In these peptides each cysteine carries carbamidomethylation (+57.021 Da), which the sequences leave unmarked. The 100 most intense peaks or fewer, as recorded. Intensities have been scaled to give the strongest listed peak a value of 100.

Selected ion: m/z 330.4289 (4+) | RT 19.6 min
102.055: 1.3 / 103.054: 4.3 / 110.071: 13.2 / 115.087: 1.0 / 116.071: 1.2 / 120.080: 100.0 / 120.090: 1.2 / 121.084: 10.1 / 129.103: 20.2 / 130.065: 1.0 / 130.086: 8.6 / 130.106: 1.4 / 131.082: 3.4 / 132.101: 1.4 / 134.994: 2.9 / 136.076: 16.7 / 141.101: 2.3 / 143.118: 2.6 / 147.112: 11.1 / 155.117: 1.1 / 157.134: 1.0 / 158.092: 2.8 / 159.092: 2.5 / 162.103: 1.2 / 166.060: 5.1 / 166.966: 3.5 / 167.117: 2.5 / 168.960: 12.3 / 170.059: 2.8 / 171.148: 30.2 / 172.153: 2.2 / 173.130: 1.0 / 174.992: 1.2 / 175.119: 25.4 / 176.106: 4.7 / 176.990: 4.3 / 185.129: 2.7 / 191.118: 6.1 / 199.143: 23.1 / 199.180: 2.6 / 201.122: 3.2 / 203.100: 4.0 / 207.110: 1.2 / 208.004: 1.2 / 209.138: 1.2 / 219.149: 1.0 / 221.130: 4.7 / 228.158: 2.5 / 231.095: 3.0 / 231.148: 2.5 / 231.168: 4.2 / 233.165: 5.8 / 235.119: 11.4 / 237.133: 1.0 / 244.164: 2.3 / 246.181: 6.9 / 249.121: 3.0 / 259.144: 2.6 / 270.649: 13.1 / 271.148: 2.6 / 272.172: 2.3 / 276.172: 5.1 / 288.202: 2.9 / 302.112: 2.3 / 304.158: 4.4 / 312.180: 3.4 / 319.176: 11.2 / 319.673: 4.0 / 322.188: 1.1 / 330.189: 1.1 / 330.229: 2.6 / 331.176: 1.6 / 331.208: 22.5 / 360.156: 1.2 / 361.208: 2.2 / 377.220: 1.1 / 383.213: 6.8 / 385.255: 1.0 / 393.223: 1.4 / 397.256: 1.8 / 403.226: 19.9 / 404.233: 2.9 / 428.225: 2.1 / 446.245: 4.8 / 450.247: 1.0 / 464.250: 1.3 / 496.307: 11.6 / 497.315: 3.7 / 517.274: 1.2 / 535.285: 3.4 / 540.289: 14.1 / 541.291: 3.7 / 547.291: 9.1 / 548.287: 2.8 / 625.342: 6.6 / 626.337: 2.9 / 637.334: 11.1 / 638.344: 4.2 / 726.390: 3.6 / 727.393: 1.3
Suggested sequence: KFTSAFPHVER
Confidence: confident, 99%
PTMs: none
Molecular formula: C61H91N17O16
Monoisotopic mass: 1317.6830 Da
Explained intensity: 45%
Backbone bonds with an ion: 9 of 10
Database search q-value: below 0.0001
Measured neutral mass: 1317.686 Da
Residues the ladder does not order: K1-F2
Ions assigned: E immonium (102.06); H immonium (110.07); F immonium (120.08); F immonium isotope (121.08); y1-NH3 (158.09); y1 (175.12); internal-HV-CO (209.14); internal-PH (235.12); internal-HV (237.13); b2-NH3 (259.14); y4 2+ (270.65); y4 2+ isotope (271.15); b2 (276.17); y2 (304.16); y5 2+ (319.18); b3 (377.22); y3 (403.23); y7 2+ (428.23); b4-H2O (446.25); b4 (464.25); b5-H2O (517.27); b5 (535.29); y4 (540.29); y4 isotope (541.29); y5 (637.33); y5 isotope (638.34)

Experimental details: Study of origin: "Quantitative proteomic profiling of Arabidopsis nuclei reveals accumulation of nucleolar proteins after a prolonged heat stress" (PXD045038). Taxon: Arabidopsis thaliana. The study asks how heat stress changes the nuclear proteome of Arabidopsis seedlings. Nuclei were isolated from 15-day-old Col-0 seedlings at 22 °C, after 37 °C for 4 h or 24 h, and after 24 h recovery at 22 °C, with three biological replicates each, and analysed by label-free quantification. Experimental condition: strain: Col-0; material: seedling nuclei; time: 15-day-old seedlings; medium: MS medium with 1% sucrose; extract: nuclear protein extract. The enzyme used for digestion was trypsin. Mass spectrometer used: Q Exactive Plus.